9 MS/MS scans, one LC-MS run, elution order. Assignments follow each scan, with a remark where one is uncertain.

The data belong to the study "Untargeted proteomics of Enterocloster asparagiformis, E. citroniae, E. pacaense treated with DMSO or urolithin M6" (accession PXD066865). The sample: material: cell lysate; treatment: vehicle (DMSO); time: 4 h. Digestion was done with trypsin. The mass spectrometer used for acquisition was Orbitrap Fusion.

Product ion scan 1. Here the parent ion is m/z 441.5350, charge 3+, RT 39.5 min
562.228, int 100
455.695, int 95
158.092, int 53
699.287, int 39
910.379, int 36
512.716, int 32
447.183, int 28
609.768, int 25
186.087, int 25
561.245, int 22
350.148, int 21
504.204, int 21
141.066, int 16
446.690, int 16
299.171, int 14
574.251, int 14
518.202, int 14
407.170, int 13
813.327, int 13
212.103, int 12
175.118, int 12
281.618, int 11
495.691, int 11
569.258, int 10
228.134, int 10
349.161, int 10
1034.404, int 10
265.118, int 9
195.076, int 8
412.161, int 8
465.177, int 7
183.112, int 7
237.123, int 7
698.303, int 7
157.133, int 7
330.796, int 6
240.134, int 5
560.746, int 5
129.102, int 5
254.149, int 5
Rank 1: NALNPNHPC[+58.0055]ER
Match confidence: probable
Ion assignments:
mz,ion
562.228,y4
455.695,y7^2
158.092,a2
699.287,y5
910.379,y7
512.716,y8^2
447.183,y7-17^2
186.087,b2
350.148,y5^2
504.204,y8-17^2
446.690,y7-18^2
299.171,b3
407.170,y6^2
813.327,y6
212.103,int NP
175.118,y1
281.618,y4^2
569.258,y9^2
228.134,int LN
349.161,int PNH
465.177,y3
560.746,y9-17^2

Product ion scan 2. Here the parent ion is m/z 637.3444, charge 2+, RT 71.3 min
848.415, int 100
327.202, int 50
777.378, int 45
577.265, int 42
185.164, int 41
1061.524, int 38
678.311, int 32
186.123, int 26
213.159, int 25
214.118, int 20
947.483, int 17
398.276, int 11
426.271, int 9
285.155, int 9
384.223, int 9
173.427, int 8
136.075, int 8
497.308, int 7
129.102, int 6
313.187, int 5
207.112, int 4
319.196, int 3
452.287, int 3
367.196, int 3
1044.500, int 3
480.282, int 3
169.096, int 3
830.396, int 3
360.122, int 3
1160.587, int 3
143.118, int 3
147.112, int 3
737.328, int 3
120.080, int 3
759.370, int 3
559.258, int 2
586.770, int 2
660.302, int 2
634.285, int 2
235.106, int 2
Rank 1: IVNVAVTPC[+58.0055]TAK
Match confidence: probable
Ion assignments:
mz,ion
848.415,y8
327.202,b3
777.378,y7
577.265,y5
185.164,a2
1061.524,y10
678.311,y6
186.123,int VN-28
213.159,b2
214.118,int VN
947.483,y9
398.276,a4
426.271,b4
285.155,int NVA
384.223,int VNVA
497.308,b5
129.102,y1-18
313.187,int VNV
319.196,y3
1044.500,y10-17
480.282,b5-17
360.122,int TPC[+58.0055]
1160.587,y11
147.112,y1
759.370,y7-18
660.302,y6-18

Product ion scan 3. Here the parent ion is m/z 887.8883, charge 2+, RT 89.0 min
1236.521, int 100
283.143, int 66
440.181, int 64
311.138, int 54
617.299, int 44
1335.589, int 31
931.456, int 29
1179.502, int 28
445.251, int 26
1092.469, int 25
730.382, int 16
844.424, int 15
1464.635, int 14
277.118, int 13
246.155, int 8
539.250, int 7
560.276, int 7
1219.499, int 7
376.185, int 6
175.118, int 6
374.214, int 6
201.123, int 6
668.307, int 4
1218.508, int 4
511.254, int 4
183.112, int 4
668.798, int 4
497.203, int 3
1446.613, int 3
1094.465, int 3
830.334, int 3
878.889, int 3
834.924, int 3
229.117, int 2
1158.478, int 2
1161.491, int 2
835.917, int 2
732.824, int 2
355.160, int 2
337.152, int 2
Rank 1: YFEVGSC[+58.0055]SNLGDAQAR
Match confidence: probable
Ion assignments:
mz,ion
1236.521,y12
283.143,a2
440.181,b3
311.138,b2
617.299,y6
1335.589,y13
931.456,y9
1179.502,y11
445.251,y4
1092.469,y10
730.382,y7
844.424,y8
1464.635,y14
277.118,int FE
246.155,y2
539.250,b4
560.276,y5
1219.499,y12-17
376.185,int FEV
175.118,y1
374.214,y3
201.123,int EV-28
668.307,y13^2
1218.508,y12-18
511.254,a4
1446.613,y14-18
878.889,parent-18^2
229.117,int EV
1158.478,b10
1161.491,y11-18
732.824,y14^2

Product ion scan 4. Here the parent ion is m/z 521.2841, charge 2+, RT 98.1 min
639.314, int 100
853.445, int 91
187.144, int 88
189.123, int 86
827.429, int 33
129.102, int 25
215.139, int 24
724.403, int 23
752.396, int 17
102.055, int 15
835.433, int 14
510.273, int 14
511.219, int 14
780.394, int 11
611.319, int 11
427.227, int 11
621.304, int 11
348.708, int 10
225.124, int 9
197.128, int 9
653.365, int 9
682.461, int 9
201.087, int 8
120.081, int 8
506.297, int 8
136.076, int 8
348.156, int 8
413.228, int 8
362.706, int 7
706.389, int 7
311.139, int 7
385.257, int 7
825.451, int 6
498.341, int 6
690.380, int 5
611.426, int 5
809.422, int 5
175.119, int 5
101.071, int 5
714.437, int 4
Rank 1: TIKYFAELG
Match confidence: secure
Calculated mass: 1040.5542 Da
Precursor mass error: -0.6 ppm
Bond coverage: 5 of 8
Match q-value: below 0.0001
Ion assignments:
mz,ion
853.445,b7
187.144,a2
189.123,y2
827.429,y7
215.139,b2
724.403,b6
102.055,imm E
835.433,b7-18
510.273,int KYFA
511.219,int YFAE
427.227,b7^2
197.128,b2-18
653.365,b5
201.087,int AE
120.081,imm F
506.297,b4
136.076,imm Y
348.156,int FAE
362.706,b6^2
706.389,b6-18
311.139,int YF
825.451,a7
809.422,y7-18

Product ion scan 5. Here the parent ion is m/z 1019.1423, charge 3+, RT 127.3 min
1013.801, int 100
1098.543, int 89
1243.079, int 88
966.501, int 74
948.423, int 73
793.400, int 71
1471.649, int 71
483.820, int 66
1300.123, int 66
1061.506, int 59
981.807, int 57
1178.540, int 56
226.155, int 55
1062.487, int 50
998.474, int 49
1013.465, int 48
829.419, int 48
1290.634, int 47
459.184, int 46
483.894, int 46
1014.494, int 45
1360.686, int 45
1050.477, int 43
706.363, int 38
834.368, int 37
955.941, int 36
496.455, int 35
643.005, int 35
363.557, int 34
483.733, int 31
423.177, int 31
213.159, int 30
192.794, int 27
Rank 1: DGNTAIKEFC[+58.0055]EGFPKAEVLNEALC[+58.0055]NAR
Match confidence: probable
Ion assignments:
mz,ion
1013.801,parent-17^3 isotope
948.423,y8
793.400,y14^2
1061.506,y9
1178.540,y20^2
1013.465,parent-17^3
829.419,b8
1290.634,y22-17^2
459.184,b5
834.368,y7

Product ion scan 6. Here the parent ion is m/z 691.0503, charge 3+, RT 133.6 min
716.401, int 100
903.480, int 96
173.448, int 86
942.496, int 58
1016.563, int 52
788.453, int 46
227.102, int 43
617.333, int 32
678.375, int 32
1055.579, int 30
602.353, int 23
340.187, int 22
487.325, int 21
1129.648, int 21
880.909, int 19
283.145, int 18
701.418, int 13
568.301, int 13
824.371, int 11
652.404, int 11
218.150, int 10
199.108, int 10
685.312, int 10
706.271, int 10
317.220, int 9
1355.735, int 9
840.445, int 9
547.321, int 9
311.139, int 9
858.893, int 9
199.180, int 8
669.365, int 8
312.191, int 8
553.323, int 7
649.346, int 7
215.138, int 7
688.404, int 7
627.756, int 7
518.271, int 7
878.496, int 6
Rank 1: M(ox)KELVVPEIIDSVDGLVAK
Match confidence: secure
Calculated mass: 2070.1282 Da
Precursor mass error: +0.4 ppm
Bond coverage: 11 of 18
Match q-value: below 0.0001
Ion assignments:
mz,ion
716.401,b6
903.480,y9
942.496,b8
1016.563,y10
788.453,y8
227.102,int PE
617.333,b5
678.375,y13^2
1055.579,b9
602.353,y6
340.187,int PEI
487.325,y5
1129.648,y11
701.418,y7
568.301,int PEIID
652.404,b6-64
218.150,y2
199.108,int PE-28
317.220,y3
1355.735,y13
669.365,y13-18^2
688.404,a6
878.496,b8-64

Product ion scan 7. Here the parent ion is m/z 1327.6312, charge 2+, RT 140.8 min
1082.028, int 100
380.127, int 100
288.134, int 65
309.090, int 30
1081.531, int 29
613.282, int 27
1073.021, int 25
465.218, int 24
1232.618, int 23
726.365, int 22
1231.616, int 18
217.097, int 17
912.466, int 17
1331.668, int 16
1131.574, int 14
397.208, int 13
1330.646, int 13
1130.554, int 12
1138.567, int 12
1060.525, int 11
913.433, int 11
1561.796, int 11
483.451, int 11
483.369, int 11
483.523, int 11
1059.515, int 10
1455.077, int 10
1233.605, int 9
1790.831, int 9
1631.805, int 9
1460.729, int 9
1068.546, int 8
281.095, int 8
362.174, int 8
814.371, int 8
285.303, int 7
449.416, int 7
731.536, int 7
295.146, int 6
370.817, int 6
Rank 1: FC[+58.0055]AIPSTSGTATEVTAFSVITDYSK
Match confidence: probable
Ion assignments:
mz,ion
380.127,b3
309.090,b2
1081.531,y21^2
613.282,y5
1073.021,y21-17^2
1232.618,y11 isotope
726.365,y6
1231.616,y11
912.466,y8
397.208,y3
1631.805,y15
281.095,a2

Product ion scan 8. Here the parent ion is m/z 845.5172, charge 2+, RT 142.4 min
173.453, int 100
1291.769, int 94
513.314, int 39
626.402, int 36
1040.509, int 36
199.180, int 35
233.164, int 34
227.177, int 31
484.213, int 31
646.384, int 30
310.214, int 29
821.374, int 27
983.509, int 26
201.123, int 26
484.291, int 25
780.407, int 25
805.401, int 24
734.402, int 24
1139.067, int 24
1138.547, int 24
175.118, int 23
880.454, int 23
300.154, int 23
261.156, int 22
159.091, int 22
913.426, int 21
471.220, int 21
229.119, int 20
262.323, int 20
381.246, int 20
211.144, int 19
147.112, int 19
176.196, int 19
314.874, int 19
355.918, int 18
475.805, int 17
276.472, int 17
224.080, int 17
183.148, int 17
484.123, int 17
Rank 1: LITAPLDNLILPGIAR
Match confidence: probable
Calculated mass: 1689.0189 Da
Precursor mass error: +0.6 ppm
Bond coverage: 5 of 15
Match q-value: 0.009
Ion assignments:
mz,ion
1291.769,y12
513.314,y5
626.402,y6
199.180,a2
227.177,b2
646.384,y12^2
310.214,b3-18
175.118,y1
381.246,b4-18

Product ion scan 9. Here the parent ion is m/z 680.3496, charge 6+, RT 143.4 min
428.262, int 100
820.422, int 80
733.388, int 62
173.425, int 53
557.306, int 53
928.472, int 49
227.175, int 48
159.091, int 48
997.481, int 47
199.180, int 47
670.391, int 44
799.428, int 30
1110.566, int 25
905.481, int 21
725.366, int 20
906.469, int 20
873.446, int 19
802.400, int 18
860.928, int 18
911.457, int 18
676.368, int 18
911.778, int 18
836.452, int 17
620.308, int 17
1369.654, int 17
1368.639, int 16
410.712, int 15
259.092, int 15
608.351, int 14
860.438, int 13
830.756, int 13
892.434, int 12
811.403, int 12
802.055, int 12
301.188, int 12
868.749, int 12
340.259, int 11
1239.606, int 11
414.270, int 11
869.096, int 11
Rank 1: LLLPVDHVEGKEFSNETEHKVVDVIDAGWSGFDIGPK
Match confidence: uncertain
Ion assignments:
mz,ion
820.422,y8
733.388,y7
227.175,b2
159.091,imm W
199.180,a2
802.400,y8-18
676.368,y6
410.712,y8^2
301.188,y3
340.259,b3
414.270,y4